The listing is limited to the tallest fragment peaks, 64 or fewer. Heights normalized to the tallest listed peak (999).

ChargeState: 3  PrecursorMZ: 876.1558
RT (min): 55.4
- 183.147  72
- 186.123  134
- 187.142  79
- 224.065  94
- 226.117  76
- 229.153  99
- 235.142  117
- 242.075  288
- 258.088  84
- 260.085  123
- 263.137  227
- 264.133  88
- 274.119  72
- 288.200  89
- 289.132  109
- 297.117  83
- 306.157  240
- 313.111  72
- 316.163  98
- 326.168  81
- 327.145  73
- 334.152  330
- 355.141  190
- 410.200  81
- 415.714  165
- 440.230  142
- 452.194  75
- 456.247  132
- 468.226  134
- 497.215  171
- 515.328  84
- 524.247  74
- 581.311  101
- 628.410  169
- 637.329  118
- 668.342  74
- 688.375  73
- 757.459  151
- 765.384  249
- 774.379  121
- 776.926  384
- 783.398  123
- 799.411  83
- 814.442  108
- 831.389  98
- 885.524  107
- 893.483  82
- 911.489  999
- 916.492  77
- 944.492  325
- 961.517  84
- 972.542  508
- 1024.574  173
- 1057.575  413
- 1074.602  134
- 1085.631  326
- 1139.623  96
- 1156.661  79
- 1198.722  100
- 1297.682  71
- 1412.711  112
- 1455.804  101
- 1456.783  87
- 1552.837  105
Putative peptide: [+57.0215]-QQLNIHGLLPPC[+57.0215]IISQELQVLR
Match confidence: 0.40
Matched peaks:
  972.542 y8
  1057.575 b9-17
  776.926 y13^2
  1085.631 y9
  944.492 b8-17
  355.141 internal PPC[+57.0215]
  628.410 y5
  415.714 b7-18^2
  757.459 y6
  468.226 internal LPPC[+57.0215]
  1074.602 b9
  774.379 b6-17
  637.329 b5-17
  885.524 y7
  1552.837 y13
  1455.804 y12
  581.311 internal PPC[+57.0215]II
  1198.722 y10
  288.200 y2
  961.517 b8
  515.328 y4
  297.117 b2-17
  410.200 b3-17
  668.342 internal PPC[+57.0215]IIS
  524.247 b4-17

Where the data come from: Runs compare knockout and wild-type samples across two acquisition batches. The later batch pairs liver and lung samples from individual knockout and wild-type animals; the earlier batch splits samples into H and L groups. Protein digestion was performed with trypsin. Fragmentation mode: HCD.